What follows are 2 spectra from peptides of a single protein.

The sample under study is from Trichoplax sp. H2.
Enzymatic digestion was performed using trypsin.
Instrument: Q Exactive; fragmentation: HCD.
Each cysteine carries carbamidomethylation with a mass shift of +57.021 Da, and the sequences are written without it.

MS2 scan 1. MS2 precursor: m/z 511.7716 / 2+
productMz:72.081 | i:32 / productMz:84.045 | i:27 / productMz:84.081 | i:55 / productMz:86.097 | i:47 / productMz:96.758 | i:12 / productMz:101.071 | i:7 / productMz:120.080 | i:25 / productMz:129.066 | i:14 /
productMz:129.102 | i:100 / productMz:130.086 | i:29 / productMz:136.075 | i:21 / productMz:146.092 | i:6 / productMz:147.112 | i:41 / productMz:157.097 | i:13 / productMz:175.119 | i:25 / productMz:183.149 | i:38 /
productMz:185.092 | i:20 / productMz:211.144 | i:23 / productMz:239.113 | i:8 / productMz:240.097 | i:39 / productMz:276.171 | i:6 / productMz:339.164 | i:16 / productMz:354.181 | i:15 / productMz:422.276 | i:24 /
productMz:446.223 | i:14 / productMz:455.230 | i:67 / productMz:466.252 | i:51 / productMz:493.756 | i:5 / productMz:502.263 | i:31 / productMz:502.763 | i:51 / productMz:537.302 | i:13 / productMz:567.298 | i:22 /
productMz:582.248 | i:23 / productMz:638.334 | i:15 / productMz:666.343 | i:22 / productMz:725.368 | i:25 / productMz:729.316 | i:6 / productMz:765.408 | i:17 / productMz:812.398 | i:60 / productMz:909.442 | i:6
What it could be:
1. LPSSATPGHR: 99%
Ion assignments: y1 175.119 | y4 466.252 | y5 567.298 | y6 638.334 | y7 725.368 | y8 812.398 | y9^2 455.230 | b2 211.144 | y7-H2O^2 354.181 | y9-H2O^2 446.223 | a2 183.149 | precursor-H2O^2 502.763 | internal PS-CO 157.097 | internal PS 185.092 | imm. L/I 86.097
Likely also present: QQVEDFKK (2+, m/z 511.27): y1 147.112 | y3 422.276 | y4 537.302 | y5 666.343 | y6 765.408

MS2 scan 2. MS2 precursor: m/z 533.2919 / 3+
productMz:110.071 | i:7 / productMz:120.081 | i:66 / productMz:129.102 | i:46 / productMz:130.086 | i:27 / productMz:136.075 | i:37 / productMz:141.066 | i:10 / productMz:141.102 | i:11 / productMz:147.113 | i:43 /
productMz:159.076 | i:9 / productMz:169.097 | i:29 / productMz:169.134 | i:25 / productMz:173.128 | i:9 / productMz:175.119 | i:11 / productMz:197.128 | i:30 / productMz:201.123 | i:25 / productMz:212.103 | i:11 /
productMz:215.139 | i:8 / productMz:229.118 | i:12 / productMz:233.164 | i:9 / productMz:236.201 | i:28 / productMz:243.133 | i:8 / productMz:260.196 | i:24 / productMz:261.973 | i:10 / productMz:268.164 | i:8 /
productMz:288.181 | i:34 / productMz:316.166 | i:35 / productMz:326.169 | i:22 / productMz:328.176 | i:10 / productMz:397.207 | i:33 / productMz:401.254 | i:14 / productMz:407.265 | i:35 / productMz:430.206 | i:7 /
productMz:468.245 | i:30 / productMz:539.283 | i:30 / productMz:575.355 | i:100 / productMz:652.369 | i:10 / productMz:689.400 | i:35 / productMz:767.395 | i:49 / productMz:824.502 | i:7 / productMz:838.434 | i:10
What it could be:
1. APVEAALDAANPAFLK: 99%
Ion assignments: y1 147.113 | y2 260.196 | y3 407.265 | y5 575.355 | y5^2 288.181 | y6 689.400 | b2 169.097 | b3 268.164 | b4 397.207 | b5 468.245 | b6 539.283 | b7 652.369 | b8 767.395 | b9 838.434 | y1-H2O 129.102 | y1-NH3 130.086 | a2 141.102 | internal PV-CO 169.134 | internal PV 197.128 | internal VE-CO 201.123 | internal NP 212.103 | internal VE 229.118 | internal PAF 316.166 | internal PVE 326.169 | internal NPAF 430.206 | imm. F 120.081

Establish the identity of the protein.
DSBA-like thioredoxin domain-containing protein (TRIADDRAFT_63921, B3RTU8, Trichoplax adhaerens).

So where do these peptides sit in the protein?
LPSSATPGHR (205-214), APVEAALDAANPAFLK (265-280).

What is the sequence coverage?
Sequence coverage is 7% (26 of 384 residues).